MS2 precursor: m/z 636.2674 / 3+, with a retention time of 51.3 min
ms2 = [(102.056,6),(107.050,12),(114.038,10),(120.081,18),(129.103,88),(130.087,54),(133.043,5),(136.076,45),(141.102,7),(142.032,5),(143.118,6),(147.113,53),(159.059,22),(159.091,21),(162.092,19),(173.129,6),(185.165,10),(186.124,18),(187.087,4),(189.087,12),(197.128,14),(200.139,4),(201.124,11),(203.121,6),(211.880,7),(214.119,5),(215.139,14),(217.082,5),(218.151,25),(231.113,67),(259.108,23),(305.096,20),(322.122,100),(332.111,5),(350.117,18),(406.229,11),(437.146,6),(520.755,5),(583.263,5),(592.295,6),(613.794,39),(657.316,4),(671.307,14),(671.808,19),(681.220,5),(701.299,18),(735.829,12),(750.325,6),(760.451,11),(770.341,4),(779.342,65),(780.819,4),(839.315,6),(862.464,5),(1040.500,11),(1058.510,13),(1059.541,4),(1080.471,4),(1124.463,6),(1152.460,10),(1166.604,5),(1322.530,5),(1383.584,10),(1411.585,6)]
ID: [Delta:H(2)C(2)]-C[Carbamidomethyl]YSEDWYERGESTAK
How sure: 85%
Runners-up: none of these, probability 15%
PTMs: an acetaldehyde adduct on the N-terminus and carbamidomethylation on C1; Explained intensity: 63%; Bonds covered: 9 of 14; Observed mass: 1905.780 Da
Annotation:
- 102.056: E immonium
- 129.103: y1-H2O+
- 130.087: y1-NH3+
- 133.043: C(cam) immonium
- 136.076: Y immonium
- 147.113: y1+
- 159.059: a1+
- 159.091: W immonium
- 189.087: int ST
- 200.139: y2-H2O+
- 201.124: y2-NH3+
- 217.082: int SE
- 218.151: y2+
- 322.122: a2+
- 332.111: int SED
- 350.117: b2+
- 406.229: y4+
- 437.146: b3+
- 520.755: y9++
- 592.295: y6+
- 613.794: y10++
- 671.307: y11++
- 671.808: y11++ isotope
- 681.220: b5+
- 735.829: y12++
- 770.341: y13-H2O++
- 779.342: y13++
- 1040.500: y9+

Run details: Species sampled: Clostridioides difficile 630. Sample details: strain: 630; material: spores; extract: total spore proteins, urea 8 M. Protein digestion was performed with trypsin. Instrument: Q Exactive HF; fragmentation: HCD.